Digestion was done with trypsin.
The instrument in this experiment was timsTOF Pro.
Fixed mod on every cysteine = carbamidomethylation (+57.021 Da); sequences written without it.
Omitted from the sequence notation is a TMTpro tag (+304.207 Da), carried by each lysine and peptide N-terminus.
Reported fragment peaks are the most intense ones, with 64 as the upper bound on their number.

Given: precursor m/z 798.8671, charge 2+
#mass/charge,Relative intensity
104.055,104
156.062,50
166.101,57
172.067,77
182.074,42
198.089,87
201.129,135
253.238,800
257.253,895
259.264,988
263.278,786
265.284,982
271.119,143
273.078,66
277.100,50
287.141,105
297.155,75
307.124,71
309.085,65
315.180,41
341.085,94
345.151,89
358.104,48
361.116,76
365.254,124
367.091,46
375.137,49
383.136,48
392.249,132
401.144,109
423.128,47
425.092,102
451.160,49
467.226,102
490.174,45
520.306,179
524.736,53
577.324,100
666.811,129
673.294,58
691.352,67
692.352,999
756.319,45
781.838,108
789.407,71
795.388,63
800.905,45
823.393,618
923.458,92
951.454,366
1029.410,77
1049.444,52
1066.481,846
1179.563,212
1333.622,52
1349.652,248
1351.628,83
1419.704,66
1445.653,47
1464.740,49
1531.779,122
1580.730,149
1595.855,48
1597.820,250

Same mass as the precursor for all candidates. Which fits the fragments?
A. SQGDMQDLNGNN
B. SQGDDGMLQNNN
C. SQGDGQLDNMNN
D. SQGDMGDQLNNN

A: SQGDMQDLNGNN. Number of matched b and y ions: 8 for A, 4 for B, 4 for C and 5 for D.

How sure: 0.99
Peak annotations: 104.055 is M immonium, 392.249 is b1, 401.144 is y4-NH3, 520.306 is b2, 577.324 is b3, 692.352 is b4, 823.393 is b5, 923.458 is a6, 951.454 is b6, 1049.444 is b7-NH3, 1066.481 is b7, 1179.563 is b8